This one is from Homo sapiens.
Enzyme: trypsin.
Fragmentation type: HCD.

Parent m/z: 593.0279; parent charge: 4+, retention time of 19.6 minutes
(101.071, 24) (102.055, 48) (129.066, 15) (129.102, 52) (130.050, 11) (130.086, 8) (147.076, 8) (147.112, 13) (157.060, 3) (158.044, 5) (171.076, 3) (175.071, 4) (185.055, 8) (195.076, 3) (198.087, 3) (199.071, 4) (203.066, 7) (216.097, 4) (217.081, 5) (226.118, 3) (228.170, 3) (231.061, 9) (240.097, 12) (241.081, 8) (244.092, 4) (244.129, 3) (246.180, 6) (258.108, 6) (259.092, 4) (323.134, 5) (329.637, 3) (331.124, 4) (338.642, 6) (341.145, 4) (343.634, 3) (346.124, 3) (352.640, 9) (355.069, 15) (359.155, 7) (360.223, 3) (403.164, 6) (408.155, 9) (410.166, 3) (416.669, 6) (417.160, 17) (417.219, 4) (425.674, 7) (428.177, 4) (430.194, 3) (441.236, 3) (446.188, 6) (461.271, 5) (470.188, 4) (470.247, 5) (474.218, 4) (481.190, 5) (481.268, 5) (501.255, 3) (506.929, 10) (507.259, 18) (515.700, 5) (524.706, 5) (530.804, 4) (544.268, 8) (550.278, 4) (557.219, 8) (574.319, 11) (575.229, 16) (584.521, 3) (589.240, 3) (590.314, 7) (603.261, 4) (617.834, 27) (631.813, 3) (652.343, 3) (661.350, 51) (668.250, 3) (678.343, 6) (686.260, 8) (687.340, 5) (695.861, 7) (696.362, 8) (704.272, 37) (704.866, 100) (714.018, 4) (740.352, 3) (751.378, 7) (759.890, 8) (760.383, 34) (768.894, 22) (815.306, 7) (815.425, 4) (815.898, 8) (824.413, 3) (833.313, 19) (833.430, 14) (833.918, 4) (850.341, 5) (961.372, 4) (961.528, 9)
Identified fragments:
y1+: 147.112
y2+: 246.180
y3+: 360.223
y4+: 461.271
y5+: 590.314
y7+: 833.430
y7++: 417.219
y8+: 961.528
y8++: 481.268
y9++: 530.804
y10++: 574.319
y11++: 617.834
y12++: 661.350
y12+++: 441.236
y13++: 704.866
y13+++: 470.247
y14++: 768.894
b2+: 231.061
b3+: 359.155
b4+: 446.188
b5+: 575.229
b6+: 704.272
b6++: 352.640
b7+: 833.313
b7++: 417.160
b8+: 961.372
b8++: 481.190
b9++: 524.706
y1-H2O+: 129.102
y1-NH3+: 130.086
y2-H2O+: 228.170
y7-H2O+: 815.425
y12-H2O++: 652.343
y13-H2O++: 695.861
y14-H2O++: 759.890
y14-NH3++: 760.383
y15-H2O++: 824.413
b3-H2O+: 341.145
b3-H2O++: 171.076
b4-H2O+: 428.177
b5-H2O+: 557.219
b6-H2O+: 686.260
b6-H2O++: 343.634
b7-H2O+: 815.306
b7-H2O++: 408.155
b9-H2O++: 515.700
a2+: 203.066
int SS-CO: 147.076
int SS-H2O: 157.060
int SS: 175.071
int QS-H2O: 198.087
int SE-H2O: 199.071
int QS: 216.097
int SE: 217.081
int EQ-H2O: 240.097
int EE-H2O: 241.081
int DK: 244.129
int EQ: 258.108
int EE: 259.092
int SEE: 346.124
int KSEE: 474.218
immonium Q: 101.071
immonium E: 102.055
y13-H2O++ isotope: 696.362
Peptide call: N(+0.98)DKSEEEQSSSSVKKDETNVK, confident
Mods: deamidation on N1
Elemental formula: C94H157N27O44
Monoisotopic mass: 2368.0878 Da
Precursor error: -2.2 ppm
Explained intensity: 78%
Bonds covered: 18 of 20
Protein's organism: Homo sapiens
Order taken from the database: N1-D2, K15-D16